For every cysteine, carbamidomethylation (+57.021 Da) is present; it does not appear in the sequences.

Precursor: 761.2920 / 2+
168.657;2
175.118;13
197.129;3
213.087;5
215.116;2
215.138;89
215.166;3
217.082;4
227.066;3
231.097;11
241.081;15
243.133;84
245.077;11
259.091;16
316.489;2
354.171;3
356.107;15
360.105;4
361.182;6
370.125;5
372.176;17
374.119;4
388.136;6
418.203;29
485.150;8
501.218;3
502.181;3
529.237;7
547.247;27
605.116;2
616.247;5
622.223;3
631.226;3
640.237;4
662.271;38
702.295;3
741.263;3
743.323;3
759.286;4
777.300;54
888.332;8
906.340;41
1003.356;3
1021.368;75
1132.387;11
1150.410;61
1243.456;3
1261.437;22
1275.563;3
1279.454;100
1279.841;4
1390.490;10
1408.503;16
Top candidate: LEEEDEDDEGGER
Probability: 0.99
Chemical formula: C58H88N16O32
Theoretical neutral mass: 1520.5751 Da
Error: -3.7 ppm
Bond coverage: 11 of 12
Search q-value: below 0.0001
Order not shown by the fragments: G11-E12
Fragment matches:
- 175.118: y1
- 215.138: a2
- 217.082: int(ED-CO)
- 227.066: int(ED-H2O)
- 231.097: int(EE-CO)
- 241.081: int(EE-H2O)
- 243.133: b2
- 245.077: int(ED)
- 259.091: int(EE)
- 356.107: int(EED-H2O)
- 360.105: int(DED)
- 361.182: y3
- 370.125: int(EEE-H2O)
- 372.176: b3
- 374.119: int(EED)
- 388.136: int(EEE)
- 418.203: y4
- 501.218: b4
- 502.181: y9-H2O++
- 529.237: y5-H2O
- 547.247: y5
- 616.247: b5
- 631.226: y11-H2O++
- 662.271: y6
- 759.286: y7-H2O
- 777.300: y7
- 888.332: y8-H2O
- 906.340: y8
- 1003.356: y9-H2O
- 1021.368: y9
- 1150.410: y10
- 1261.437: y11-H2O
- 1279.454: y11
- 1390.490: y12-H2O
- 1408.503: y12

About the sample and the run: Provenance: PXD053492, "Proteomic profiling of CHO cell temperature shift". Sampled organism(s): Cricetulus griseus. The study asks how lowering culture temperature changes the proteome of a monoclonal antibody-producing CHO-K1 cell line. Shake-flask cultures were grown at 37 °C, and after 48 h some flasks were shifted to 31 °C while the others stayed at 37 °C. Cells were sampled for label-free LC-MS/MS proteomics. The sample: strain: CHO-K1 (monoclonal antibody producing); material: cells; medium: SFM-II; treatment: temperature shift to 31 °C. Proteins were digested with trypsin. Instrument = Orbitrap Eclipse; fragmentation = HCD.